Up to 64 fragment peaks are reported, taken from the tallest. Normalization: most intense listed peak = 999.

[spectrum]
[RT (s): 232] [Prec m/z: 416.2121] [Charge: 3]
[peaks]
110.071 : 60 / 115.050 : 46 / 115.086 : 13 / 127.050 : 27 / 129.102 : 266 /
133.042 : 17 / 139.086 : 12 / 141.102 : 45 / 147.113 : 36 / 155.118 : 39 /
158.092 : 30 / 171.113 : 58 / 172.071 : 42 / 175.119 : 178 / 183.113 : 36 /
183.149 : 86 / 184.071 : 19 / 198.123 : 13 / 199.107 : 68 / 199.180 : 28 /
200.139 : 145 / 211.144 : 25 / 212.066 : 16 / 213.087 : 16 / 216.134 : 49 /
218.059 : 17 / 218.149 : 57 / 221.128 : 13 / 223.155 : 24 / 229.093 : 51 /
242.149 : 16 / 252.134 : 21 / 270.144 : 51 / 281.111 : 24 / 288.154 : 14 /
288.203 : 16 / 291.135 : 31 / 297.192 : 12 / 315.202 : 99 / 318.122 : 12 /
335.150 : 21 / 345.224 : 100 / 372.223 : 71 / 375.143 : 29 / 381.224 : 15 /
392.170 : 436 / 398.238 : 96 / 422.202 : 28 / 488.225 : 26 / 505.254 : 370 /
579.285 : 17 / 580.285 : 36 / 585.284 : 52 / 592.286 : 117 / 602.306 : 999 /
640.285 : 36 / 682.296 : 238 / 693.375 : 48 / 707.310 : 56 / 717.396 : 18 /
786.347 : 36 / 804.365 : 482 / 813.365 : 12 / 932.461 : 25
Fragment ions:
y1 +R	175.119
y2 +L	288.203
y3 +G	345.224
y4 +C[Carbamidomethyl]	505.254
y5 +S	592.286
y6 +D	707.310
y7 +P	804.365
y8 +K	932.461
y1-NH3	158.092
y4-NH3	488.225
y7-H2O	786.347
a2	200.139
C(cam) immonium	133.042
Putative peptide: NISKPDSC[Carbamidomethyl]GLR
Confidence: firm
Other possibilities: none close
Modified residues: carbamidomethylation on C8
Precursor error: +0.7 ppm
Matched intensity: 31%
Backbone bonds with an ion: 8 of 10
Neutral mass: 1245.614 Da

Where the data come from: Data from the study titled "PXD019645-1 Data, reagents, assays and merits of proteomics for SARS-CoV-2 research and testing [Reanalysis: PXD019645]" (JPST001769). Cell line proteomes, likely fractionated for deep coverage and in part stable isotope labelled; LC-MS/MS on Orbitrap Fusion Lumos; reprocessed with MaxQuant. Protein digestion was performed with trypsin. The experiment used Orbitrap Fusion Lumos as its mass spectrometer.